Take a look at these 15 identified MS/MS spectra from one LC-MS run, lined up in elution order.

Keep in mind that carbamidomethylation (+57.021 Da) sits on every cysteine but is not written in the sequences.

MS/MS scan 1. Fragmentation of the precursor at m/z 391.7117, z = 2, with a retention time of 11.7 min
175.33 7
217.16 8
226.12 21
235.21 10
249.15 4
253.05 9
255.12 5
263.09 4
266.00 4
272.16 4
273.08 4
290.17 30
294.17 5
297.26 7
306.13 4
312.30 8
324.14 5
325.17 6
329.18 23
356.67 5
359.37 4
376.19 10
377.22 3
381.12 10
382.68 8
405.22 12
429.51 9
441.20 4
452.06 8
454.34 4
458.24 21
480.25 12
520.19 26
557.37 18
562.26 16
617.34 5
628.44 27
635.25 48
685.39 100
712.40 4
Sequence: PGAVEGPR
Probability correct: 99%
Also possible: none
Chemical formula: C33H55N11O11
Theoretical neutral mass: 781.4083 Da
Precursor error: +0.8 ppm
Backbone bonds with an ion: 6 of 7
Order not shown by the fragments: P7-R8
Assignments: y2 272.16 | y3 329.18 | y4 458.24 | y5 557.37 | y6 628.44 | y7 685.39 | b3 226.12 | b4 325.17 | b5 454.34 | y2-NH3 255.12 | y4-NH3 441.20 | a4 297.26 | precursor-H2O(2+) 382.68

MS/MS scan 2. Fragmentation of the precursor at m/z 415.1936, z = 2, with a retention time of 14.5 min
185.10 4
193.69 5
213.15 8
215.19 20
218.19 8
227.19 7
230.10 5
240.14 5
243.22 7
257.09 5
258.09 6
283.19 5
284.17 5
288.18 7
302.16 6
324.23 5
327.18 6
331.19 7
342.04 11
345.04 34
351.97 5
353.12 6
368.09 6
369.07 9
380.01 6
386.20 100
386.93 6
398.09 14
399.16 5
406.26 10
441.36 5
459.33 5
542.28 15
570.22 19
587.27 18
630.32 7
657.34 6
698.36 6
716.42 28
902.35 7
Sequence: DGDGVPGGR
Probability correct: 99%
Also possible: none
Chemical formula: C32H52N12O14
Theoretical neutral mass: 828.3726 Da
Precursor error: +0.1 ppm
Backbone bonds with an ion: 4 of 8
Order not shown by the fragments: D1-G2, P6-R9
Assignments: y4 386.20 | y4(2+) 193.69 | y5(2+) 243.22 | y6 542.28 | y7 657.34 | b3 288.18 | b4 345.04 | y2-NH3 215.19 | b4-H2O 327.18 | a7 570.22 | precursor-H2O(2+) 406.26

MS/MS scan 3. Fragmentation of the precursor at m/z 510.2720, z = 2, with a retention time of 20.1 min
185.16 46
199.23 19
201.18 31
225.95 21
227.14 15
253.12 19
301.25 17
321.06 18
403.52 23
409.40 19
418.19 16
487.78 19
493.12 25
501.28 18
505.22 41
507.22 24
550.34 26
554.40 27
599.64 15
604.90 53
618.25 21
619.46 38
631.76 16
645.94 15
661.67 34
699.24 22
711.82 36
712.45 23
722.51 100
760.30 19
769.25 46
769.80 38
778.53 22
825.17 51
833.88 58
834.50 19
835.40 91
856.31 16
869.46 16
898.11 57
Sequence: ALLSQSASDK
Probability correct: 90%
Also possible: none
Chemical formula: C42H74N12O17
Theoretical neutral mass: 1018.5295 Da
Precursor error: -0.0 ppm
Backbone bonds with an ion: 3 of 9
Order not shown by the fragments: A1-L2, S4-Q5, S6-K10
Assignments: y5 507.22 | y7 722.51 | y8 835.40 | y8(2+) 418.19 | b2 185.16 | y6-NH3 618.25 | b9-NH3 856.31 | precursor-H2O(2+) 501.28

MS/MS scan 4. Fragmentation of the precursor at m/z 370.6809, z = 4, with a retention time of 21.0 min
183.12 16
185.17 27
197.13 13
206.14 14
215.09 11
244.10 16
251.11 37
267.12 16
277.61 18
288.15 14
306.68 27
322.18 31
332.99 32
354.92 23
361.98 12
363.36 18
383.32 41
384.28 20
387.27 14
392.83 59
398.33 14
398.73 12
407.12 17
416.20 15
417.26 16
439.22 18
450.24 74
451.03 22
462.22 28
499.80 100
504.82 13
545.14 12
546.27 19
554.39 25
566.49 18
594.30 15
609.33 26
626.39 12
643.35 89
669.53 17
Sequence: EASHELMQHELR
Probability correct: 99%
Also possible: none
Chemical formula: C61H98N20O21S
Theoretical neutral mass: 1478.6936 Da
Precursor error: +0.6 ppm
Backbone bonds with an ion: 2 of 11
Order not shown by the fragments: E1-Q8, E10-R12
Assignments: y3 417.26 | y4 554.39 | b2-H2O 183.12 | b5(2+) or y4(2+) 277.61 | y2 or b3 288.15 | b4-H2O or y6(2+) 407.12

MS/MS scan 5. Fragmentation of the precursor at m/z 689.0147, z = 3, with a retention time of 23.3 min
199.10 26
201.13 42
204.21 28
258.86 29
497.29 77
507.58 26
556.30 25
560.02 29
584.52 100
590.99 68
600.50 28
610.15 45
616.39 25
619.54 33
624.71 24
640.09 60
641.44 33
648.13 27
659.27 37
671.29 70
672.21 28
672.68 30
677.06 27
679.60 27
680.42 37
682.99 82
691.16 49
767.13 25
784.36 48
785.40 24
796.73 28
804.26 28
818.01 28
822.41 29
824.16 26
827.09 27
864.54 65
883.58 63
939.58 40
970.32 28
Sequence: RLSQSSYQDSESLSPPRK
Probability correct: 90%
Also possible: none
Chemical formula: C86H141N27O32
Theoretical neutral mass: 2064.0236 Da
Precursor error: -0.6 ppm
Backbone bonds with an ion: 5 of 17
Order not shown by the fragments: R1-S6, Q8-E11, S12-L13, P15-K18
Assignments: y4 497.29 | y5 584.52 | y7 784.36 | b6 659.27 | b7 822.41 | b11(2+) 641.44 | b7-H2O 804.26 | precursor-H2O(3+) 682.99 | y7 13C 785.40

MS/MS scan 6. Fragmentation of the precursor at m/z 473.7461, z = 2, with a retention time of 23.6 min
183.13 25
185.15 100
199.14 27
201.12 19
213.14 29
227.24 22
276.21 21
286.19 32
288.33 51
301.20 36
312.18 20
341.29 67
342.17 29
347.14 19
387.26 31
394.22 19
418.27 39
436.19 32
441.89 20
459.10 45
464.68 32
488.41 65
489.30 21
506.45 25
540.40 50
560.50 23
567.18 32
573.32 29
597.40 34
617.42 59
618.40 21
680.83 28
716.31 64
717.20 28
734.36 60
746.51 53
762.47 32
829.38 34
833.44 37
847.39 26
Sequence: EAEETVLR
Probability correct: 99%
Also possible: none
Chemical formula: C39H67N11O16
Theoretical neutral mass: 945.4767 Da
Precursor error: +1.0 ppm
Backbone bonds with an ion: 5 of 7
Order not shown by the fragments: E1-A2, L7-R8
Assignments: y2 288.33 | y3 387.26 | y4 488.41 | y5 617.42 | y6 746.51 | b2 201.12 | b4 459.10 | b5 560.50 | b2-H2O 183.13 | b3-H2O 312.18 | precursor-H2O(2+) 464.68 | y4 13C 489.30 | y5 13C 618.40

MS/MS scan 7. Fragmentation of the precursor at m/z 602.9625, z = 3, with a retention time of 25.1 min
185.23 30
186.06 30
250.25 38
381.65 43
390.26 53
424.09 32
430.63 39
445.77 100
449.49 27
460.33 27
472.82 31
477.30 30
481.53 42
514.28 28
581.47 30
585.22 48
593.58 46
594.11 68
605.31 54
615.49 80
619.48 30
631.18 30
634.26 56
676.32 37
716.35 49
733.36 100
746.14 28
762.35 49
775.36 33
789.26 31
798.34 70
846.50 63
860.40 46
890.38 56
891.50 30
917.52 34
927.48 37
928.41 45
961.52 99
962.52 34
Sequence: (pyro)-QQHQEQQALQQSATAK
Probability correct: 99%
Also possible: none
Chemical formula: C74H119N25O28
Theoretical neutral mass: 1805.8656 Da
Precursor error: +0.0 ppm
Backbone bonds with an ion: 8 of 15
Order not shown by the fragments: Q1-E5, A13-K16
Assignments: y4 390.26 | y5 477.30 | y6 605.31 | y7 733.36 | y8 846.50 | y8(2+) 424.09 | y9 917.52 | b5 634.26 | b6 762.35 | b6(2+) 381.65 | b7 890.38 | b7(2+) 445.77 | b8 961.52 | b8(2+) 481.53 | y5-NH3 460.33 | y10-H2O(2+) 514.28 | y13(2+) or y7-NH3 716.35 | b7 13C 891.50 | b8 13C 962.52

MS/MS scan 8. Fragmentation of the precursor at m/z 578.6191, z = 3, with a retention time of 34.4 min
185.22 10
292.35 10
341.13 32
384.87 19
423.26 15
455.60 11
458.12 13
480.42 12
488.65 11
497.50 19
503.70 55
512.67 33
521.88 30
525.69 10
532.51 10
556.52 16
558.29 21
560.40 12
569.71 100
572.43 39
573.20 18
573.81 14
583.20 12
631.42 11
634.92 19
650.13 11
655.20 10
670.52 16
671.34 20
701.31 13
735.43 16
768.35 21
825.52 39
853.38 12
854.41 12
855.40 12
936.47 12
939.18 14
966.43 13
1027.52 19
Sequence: SPHVQTMQGPLGCPPK
Probability correct: 90%
Also possible: none
Chemical formula: C74H120N22O22S2
Theoretical neutral mass: 1732.8389 Da
Precursor error: -2.0 ppm
Backbone bonds with an ion: 6 of 15
Order not shown by the fragments: S1-P2, H3-Q8, G12-C13, P14-K16
Assignments: y3 341.13 | y5 558.29 | y6 671.34 | y7 768.35 | y7(2+) 384.87 | y8 825.52 | b2 185.22 | b8(2+) 455.60 | b9 966.43 | b10(2+) 532.51 | y9-NH3 936.47

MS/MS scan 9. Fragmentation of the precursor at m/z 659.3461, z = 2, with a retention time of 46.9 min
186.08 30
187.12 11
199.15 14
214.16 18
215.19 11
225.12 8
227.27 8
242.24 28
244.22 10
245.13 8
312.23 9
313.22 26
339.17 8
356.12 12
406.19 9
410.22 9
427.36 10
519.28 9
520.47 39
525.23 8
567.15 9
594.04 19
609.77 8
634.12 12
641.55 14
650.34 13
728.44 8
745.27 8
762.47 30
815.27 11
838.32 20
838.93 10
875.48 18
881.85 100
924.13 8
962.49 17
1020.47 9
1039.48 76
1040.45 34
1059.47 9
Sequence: LQNSIQDLCVK
Probability correct: 99%
Also possible: none
Chemical formula: C55H96N16O19S
Theoretical neutral mass: 1316.6758 Da
Precursor error: +1.4 ppm
Backbone bonds with an ion: 7 of 10
Order not shown by the fragments: L1-Q2, C9-K11
Assignments: y3 406.19 | y4 519.28 | y5 634.12 | y6 762.47 | y7 875.48 | y8 962.49 | b2 242.24 | b3 356.12 | y6-NH3 745.27 | y9-NH3 1059.47 | b2-NH3 225.12 | b3-NH3 339.17 | a2 214.16 | precursor-H2O(2+) 650.34

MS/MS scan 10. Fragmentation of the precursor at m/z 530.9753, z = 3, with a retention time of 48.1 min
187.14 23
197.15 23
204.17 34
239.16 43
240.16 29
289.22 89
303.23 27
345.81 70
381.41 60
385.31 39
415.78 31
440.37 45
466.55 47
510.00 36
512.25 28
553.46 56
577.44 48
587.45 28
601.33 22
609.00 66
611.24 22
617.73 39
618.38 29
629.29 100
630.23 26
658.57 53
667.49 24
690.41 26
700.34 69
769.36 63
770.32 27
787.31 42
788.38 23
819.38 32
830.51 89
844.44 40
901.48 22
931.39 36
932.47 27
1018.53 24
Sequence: RVLAHLAPLFDNPK
Probability correct: 90%
Also possible: none
Chemical formula: C74H119N21O18
Theoretical neutral mass: 1589.9042 Da
Precursor error: -0.1 ppm
Backbone bonds with an ion: 5 of 13
Order not shown by the fragments: R1-A4, P8-D11, N12-K14
Assignments: y7 830.51 | y7(2+) 415.78 | y8 901.48 | b4 440.37 | b5 577.44 | b5(2+) 289.22 | b6 690.41 | b6(2+) 345.81 | b7(2+) 381.41 | b11(2+) 617.73

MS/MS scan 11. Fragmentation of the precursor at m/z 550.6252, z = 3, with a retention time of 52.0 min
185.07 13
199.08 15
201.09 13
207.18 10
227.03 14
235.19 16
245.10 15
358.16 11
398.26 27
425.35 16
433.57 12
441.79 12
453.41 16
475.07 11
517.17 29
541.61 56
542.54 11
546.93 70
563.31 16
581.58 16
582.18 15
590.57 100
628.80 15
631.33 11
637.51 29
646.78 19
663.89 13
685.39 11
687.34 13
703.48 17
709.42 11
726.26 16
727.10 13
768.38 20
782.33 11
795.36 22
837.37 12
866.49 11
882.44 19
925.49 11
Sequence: EDLLSPINHNTLQR
Probability correct: 99%
Also possible: none
Chemical formula: C70H116N22O24
Theoretical neutral mass: 1648.8533 Da
Precursor error: +0.3 ppm
Backbone bonds with an ion: 6 of 13
Order not shown by the fragments: E1-D2, P6-H9, T11-R14
Assignments: y4 517.17 | y5 631.33 | y9(2+) 546.93 | y10(2+) 590.57 | y11(2+) 646.78 | y12(2+) 703.48 | b2 245.10 | b3 358.16 | y3-H2O 398.26 | b2-H2O 227.03 | y7(2+) or b8(2+) 441.79 | y6 or b7 768.38 | y7 or b8 882.44

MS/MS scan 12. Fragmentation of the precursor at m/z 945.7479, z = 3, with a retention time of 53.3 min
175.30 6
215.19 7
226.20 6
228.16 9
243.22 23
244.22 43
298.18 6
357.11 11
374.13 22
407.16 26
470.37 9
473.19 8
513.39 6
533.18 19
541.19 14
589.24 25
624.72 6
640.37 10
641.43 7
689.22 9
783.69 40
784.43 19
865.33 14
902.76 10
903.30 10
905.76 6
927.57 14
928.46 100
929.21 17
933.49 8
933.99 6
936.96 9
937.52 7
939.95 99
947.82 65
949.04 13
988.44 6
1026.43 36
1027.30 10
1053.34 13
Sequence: ELMIHCWGSQSENRPSFQDCEPK
Probability correct: 90%
Also possible: none
Chemical formula: C119H179N35O40S3
Theoretical neutral mass: 2834.2211 Da
Precursor error: +0.3 ppm
Backbone bonds with an ion: 9 of 22
Order not shown by the fragments: H5-C6, G8-E12, N13-D19, C20-E21, P22-K23
Assignments: y2 244.22 | y4 533.18 | y11(2+) 689.22 | y16(2+) 933.49 | y17(2+) 1026.43 | y19(3+) 783.69 | y22(3+) 902.76 | b2 243.22 | b3 374.13 | b6 784.43 | y2-H2O 226.20 | b16-H2O(2+) 947.82 | a2 215.19 | y21(3+) or b14(2+) 865.33 | precursor-H2O(3+) 939.95

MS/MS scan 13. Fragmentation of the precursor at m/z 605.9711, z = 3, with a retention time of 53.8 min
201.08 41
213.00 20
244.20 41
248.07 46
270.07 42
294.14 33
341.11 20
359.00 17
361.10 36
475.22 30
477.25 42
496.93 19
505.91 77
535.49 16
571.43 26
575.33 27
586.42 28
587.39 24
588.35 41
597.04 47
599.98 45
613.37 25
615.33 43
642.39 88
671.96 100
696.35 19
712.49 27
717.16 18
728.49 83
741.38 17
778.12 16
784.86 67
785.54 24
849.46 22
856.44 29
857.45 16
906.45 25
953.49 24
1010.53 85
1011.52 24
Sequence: SCLILCYGHVAAQAPR
Probability correct: 99%
Also possible: none
Chemical formula: C78H126N24O22S2
Theoretical neutral mass: 1814.8920 Da
Precursor error: -0.3 ppm
Backbone bonds with an ion: 9 of 15
Order not shown by the fragments: S1-C2, A11-R16
Assignments: y6 613.37 | y7 712.49 | y8 849.46 | y9 906.45 | y10(2+) 535.49 | y11(2+) 615.33 | y12(2+) 671.96 | y13(2+) 728.49 | y14(2+) 784.86 | b2 248.07 | b3 361.10 | b8-H2O(2+) 475.22 | precursor-H2O(3+) 599.98

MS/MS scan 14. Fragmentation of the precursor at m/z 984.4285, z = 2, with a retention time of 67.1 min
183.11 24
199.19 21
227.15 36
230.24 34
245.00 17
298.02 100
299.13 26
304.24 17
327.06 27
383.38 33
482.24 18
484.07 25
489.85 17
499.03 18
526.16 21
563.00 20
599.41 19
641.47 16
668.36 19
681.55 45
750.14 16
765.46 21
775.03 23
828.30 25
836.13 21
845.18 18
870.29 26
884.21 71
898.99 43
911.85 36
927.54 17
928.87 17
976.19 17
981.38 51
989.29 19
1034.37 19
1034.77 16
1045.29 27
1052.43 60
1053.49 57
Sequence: NSPEAWCAAGNCFSLQR
Probability correct: 90%
Also possible: none
Chemical formula: C82H122N26O27S2
Theoretical neutral mass: 1966.8414 Da
Precursor error: +0.5 ppm
Backbone bonds with an ion: 6 of 16
Order not shown by the fragments: P3-A5, W6-C7, G10-R17
Assignments: y8 981.38 | y9 1052.43 | y15(2+) 884.21 | y16(2+) 927.54 | b5 499.03 | b7 845.18 | y9-H2O 1034.37 | b6-NH3 668.36 | b7-NH3 828.30 | b5-NH3 or y8-H2O(2+) 482.24 | precursor-NH3(2+) 976.19

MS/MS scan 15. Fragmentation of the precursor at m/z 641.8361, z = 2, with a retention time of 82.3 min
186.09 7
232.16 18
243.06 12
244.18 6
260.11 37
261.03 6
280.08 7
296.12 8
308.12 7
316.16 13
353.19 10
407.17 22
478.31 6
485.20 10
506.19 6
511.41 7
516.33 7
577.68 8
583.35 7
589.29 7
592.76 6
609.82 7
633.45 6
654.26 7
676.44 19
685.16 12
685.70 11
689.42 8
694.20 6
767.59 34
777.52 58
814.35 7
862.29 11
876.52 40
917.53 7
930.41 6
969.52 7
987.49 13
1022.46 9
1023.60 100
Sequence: VCFVTSMLIGR
Probability correct: 99%
Also possible: none
Chemical formula: C56H95N15O15S2
Theoretical neutral mass: 1281.6573 Da
Precursor error: +0.2 ppm
Backbone bonds with an ion: 5 of 10
Order not shown by the fragments: V1-C2, M7-R11
Assignments: y6 676.44 | y7 777.52 | y8 876.52 | y9 1023.60 | b2 260.11 | b3 407.17 | b4 506.19 | b6 694.20 | y10-H2O(2+) 583.35 | b2-NH3 243.06 | a4 478.31 | y2 or a2 232.16

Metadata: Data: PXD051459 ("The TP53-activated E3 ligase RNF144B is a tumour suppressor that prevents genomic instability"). Organism of origin: Mus musculus. Proteins were digested with trypsin. Acquisition: HCD on Orbitrap Eclipse. Fragment tolerance: 0.5 m/z.